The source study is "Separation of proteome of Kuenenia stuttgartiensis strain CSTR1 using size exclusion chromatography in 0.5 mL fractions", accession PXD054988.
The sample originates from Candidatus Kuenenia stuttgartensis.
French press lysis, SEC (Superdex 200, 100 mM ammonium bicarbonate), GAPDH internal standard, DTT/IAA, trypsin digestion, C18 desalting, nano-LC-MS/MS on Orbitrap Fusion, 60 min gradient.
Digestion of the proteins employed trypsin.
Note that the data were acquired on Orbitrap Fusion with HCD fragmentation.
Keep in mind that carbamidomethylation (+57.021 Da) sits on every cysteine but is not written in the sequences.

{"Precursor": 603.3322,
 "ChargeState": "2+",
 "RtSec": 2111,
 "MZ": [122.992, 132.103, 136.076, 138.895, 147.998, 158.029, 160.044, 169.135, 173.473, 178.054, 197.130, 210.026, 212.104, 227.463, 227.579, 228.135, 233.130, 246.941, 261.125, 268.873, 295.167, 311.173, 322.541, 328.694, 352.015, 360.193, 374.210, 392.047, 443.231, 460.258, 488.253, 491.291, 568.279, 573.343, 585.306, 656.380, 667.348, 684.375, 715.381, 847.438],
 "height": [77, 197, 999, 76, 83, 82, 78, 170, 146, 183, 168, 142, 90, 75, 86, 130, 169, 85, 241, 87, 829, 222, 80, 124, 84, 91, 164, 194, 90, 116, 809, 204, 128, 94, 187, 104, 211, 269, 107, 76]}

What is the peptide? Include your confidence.
GGIPYLNPVYL, 99%

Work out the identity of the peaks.
y(1) 132.103
y(2) 295.167
y(4) 491.291
b(3) 228.135
b(5) 488.253
b(7) 715.381
a(5) 460.258
internal PV-CO 169.135
internal PV 197.130
internal NP 212.104
internal PY-CO 233.130
internal PY 261.125
internal NPV 311.173
internal PVY 360.193
internal IPY 374.210
internal PYLNP 585.306
internal PYLNPV 684.375
imm. Y 136.076